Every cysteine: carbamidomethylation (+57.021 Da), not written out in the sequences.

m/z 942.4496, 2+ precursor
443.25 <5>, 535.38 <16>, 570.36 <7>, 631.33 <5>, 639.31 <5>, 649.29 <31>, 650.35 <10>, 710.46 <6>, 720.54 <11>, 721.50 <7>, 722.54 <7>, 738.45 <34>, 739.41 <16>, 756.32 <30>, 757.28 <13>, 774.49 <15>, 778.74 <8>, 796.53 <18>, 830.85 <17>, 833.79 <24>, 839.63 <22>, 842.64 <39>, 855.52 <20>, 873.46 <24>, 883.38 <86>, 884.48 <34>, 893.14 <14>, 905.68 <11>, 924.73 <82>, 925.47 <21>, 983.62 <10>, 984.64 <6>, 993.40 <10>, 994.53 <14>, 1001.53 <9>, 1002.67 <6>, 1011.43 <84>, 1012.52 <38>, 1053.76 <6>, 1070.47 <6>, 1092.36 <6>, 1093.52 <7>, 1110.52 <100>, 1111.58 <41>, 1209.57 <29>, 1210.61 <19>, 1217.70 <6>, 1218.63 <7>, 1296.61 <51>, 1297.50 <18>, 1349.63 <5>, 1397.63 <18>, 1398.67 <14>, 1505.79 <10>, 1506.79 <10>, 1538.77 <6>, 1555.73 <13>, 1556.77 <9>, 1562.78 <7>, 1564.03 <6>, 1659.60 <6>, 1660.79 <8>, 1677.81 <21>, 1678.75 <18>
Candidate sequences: no confident match

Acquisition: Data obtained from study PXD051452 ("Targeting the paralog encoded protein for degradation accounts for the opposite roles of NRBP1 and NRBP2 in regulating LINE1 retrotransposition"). Sample from Homo sapiens. CHAPS lysis, anti-NRBP1/2 or IgG immunoprecipitation on Protein G Dynabeads, 4–12% Bis-Tris gel, in-gel trypsin digestion; nanoLC C18 on LTQ Orbitrap XL (TOP5) or Orbitrap Elite (TOP25), data-dependent acquisition. Sample conditions: strain: MCF-7; material: cells; extract: immunoprecipitate, in-gel trypsin digest. The digesting enzyme was trypsin. Low-resolution MS/MS; allow 0.5 m/z on fragment masses.